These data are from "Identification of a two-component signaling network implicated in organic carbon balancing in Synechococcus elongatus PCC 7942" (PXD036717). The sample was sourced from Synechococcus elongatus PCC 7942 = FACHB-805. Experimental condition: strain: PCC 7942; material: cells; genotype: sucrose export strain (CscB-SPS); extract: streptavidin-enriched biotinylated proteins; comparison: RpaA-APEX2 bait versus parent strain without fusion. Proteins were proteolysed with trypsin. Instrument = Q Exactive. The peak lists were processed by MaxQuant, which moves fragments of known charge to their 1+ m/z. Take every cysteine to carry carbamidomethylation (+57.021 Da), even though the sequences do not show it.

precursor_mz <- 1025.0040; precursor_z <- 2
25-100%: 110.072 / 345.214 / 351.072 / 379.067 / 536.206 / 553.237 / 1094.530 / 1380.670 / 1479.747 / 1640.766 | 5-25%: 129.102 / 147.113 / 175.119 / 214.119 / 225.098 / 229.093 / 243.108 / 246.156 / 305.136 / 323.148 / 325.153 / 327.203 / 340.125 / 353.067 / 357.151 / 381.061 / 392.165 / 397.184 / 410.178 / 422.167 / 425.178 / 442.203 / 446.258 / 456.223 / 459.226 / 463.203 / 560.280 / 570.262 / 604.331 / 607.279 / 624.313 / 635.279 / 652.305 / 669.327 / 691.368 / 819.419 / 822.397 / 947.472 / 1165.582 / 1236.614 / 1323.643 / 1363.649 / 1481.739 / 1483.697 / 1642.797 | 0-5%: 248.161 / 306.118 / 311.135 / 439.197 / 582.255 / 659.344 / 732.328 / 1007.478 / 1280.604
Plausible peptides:
1) GGVNNQVGSAAFQQSGTTPTK, 99%
Mods: none
Elemental formula: C85H137N27O32
Theoretical neutral mass: 2047.9923 Da
Mass error: +0.6 ppm
Share of listed intensity explained: 52%
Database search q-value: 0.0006
Species: Synechococcus sp.
Residues the ladder does not order: G1-V3, G16-T17
Assignments: 129.102 y1-18, 147.113 y1, 214.119 b3, 229.093 int. NN, 243.108 int. NQ, 248.161 y2, 311.135 b4-17, 327.203 y3-18, 345.214 y3, 357.151 int. NNQ, 425.178 b5-17, 442.203 b5, 446.258 y4, 553.237 b6-17, 570.262 b6, 604.331 y6, 652.305 b7-17, 669.327 b7, 691.368 y7, 819.419 y8, 947.472 y9, 1094.530 y10, 1165.582 y11, 1236.614 y12, 1323.643 y13, 1363.649 y14-17, 1380.670 y14, 1479.747 y15